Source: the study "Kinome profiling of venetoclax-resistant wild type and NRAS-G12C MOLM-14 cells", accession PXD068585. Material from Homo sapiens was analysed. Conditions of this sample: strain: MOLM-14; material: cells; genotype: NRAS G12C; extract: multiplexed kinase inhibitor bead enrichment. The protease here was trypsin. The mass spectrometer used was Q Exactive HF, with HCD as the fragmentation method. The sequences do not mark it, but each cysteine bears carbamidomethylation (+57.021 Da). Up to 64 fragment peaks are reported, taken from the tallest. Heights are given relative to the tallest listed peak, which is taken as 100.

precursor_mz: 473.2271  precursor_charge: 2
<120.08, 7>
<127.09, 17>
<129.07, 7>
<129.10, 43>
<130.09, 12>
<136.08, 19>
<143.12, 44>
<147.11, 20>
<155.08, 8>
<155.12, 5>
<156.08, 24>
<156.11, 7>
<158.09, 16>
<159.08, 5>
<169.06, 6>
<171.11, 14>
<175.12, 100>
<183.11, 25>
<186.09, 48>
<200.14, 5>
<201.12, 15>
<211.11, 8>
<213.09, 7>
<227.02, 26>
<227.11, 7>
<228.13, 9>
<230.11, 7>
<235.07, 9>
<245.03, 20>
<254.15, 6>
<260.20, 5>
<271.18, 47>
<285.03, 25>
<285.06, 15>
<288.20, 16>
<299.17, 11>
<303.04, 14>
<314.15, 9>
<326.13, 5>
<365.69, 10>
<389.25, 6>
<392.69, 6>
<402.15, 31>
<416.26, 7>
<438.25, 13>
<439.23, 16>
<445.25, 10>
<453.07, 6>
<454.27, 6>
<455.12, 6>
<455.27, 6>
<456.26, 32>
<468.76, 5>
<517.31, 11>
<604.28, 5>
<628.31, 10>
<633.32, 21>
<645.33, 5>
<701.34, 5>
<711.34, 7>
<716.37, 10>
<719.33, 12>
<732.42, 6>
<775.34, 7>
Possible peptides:
#1 AVM(ox)SNLSAH: 0.70
#2 other: 0.30
Fragment ions: 143.12 -> a2 | 156.08 -> y1 | 171.11 -> b2 | 227.11 -> y2 | 254.15 -> b3-CH4SO | 314.15 -> y3 | 628.31 -> y6 | 711.34 -> y7-CH4SO | 775.34 -> y7